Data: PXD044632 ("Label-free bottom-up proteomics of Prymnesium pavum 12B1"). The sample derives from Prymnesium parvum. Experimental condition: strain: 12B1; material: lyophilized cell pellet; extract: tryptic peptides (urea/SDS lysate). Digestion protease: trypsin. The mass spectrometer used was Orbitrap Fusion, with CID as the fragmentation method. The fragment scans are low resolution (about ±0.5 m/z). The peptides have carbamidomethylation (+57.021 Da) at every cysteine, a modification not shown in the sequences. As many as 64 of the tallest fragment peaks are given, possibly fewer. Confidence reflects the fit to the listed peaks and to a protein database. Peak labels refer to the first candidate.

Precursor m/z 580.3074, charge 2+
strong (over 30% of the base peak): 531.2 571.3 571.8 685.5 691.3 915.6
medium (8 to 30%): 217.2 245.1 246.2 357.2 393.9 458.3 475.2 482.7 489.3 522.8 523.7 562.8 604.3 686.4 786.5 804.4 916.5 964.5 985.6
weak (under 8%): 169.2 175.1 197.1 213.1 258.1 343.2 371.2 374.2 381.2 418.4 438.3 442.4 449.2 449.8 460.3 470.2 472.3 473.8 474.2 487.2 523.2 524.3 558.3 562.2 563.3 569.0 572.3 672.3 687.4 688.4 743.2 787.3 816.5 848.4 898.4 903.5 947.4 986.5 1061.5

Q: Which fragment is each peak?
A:
175.1: y1
217.2: a2
245.1: b2
343.2: y6^2
357.2: b3-NH3
374.2: b3
393.9: y7^2
418.4: y3
458.3: y8^2
475.2: b4
531.2: y4
571.8: precursor-H2O^2
685.5: y6
686.4: y6 M+1
786.5: y7
787.3: y7 M+1
915.6: y8
916.5: y8 M+1
985.6: b9
986.5: b9 M+1

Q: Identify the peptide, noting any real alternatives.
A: {"LMETPGIKDR": "near certain"}

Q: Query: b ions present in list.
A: b2, b3, b4 and b9.